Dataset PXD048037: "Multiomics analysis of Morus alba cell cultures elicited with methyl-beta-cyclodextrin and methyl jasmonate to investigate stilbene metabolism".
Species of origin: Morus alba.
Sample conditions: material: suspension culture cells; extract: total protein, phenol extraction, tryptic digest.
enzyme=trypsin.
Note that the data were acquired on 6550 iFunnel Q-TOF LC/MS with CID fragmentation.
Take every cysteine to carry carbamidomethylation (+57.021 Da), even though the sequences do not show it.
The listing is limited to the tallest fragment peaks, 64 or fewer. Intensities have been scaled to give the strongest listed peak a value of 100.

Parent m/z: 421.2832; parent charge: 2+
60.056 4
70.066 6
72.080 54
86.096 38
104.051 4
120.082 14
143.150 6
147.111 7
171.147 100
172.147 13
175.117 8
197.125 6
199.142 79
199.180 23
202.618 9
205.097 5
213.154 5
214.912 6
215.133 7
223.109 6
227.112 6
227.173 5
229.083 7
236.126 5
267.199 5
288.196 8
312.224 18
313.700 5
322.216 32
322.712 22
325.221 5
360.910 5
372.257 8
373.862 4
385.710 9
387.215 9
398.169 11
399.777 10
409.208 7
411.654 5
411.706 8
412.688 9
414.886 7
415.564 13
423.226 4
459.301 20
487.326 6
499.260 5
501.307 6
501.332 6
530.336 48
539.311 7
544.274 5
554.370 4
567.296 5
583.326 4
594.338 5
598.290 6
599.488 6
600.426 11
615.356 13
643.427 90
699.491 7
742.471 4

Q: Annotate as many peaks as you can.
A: 175.12 is y1, 288.20 is y2, 459.30 is y3, 530.34 is y4, 643.43 is y5, 322.22 is y5^2, 199.14 is b2, 312.22 is b3, 554.37 is b5, 313.70 is y5-NH3^2, 325.22 is b6-H2O^2, 171.15 is a2, 72.08 is immonium V, 86.10 is immonium L/I

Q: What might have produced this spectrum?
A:
1) VVIAK[+43.0058]LR - probable, 90%

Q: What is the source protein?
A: Glutathione S-transferase (L484_021055, W9RBX4, Morus notabilis), residues 220 to 226.

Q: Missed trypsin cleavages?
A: No, none.